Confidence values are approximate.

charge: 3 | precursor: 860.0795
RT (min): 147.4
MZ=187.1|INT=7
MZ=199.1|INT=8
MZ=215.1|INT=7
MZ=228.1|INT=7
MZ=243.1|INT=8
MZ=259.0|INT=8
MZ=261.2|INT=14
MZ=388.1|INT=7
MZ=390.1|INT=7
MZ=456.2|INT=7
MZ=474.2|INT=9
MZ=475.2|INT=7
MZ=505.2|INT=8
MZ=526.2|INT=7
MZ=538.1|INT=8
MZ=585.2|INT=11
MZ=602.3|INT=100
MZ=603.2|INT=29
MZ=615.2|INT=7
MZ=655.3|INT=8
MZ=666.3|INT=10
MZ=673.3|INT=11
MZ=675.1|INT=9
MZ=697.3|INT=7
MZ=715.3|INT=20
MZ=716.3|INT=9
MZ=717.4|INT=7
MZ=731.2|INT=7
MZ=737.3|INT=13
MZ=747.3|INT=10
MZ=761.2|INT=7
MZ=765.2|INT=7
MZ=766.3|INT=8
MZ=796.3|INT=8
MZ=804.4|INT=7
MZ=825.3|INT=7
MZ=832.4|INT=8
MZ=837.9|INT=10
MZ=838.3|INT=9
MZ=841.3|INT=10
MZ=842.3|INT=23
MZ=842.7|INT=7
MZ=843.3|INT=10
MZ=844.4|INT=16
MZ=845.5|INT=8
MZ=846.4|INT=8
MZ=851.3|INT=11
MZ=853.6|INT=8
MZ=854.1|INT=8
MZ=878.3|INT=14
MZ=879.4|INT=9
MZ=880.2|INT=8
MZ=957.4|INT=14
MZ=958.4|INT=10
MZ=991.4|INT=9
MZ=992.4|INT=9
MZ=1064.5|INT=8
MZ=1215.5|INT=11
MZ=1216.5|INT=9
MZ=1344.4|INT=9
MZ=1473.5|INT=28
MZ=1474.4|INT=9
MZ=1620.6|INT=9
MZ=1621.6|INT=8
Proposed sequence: QNQNMTLDC(cam)EGTNNKIRSPETK [0.55]
Ions assigned: 474.2 -> y4 | 1344.4 -> y12 | 1473.5 -> y13 | 737.3 -> y13(2+) | 655.3 -> y17(3+) | 1620.6 -> b14 | 456.2 -> y4-H2O | 215.1 -> a2 | 673.3 -> b17(3+) or y12(2+) | 854.1 -> parent-H2O(3+) | 1474.4 -> y13 13C | 1621.6 -> b14 13C

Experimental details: Species: Mus musculus. Proteolysis: trypsin. Instrument and fragmentation method: Orbitrap Fusion Lumos, HCD. Fragment masses are of low resolution, good to about 0.5 m/z.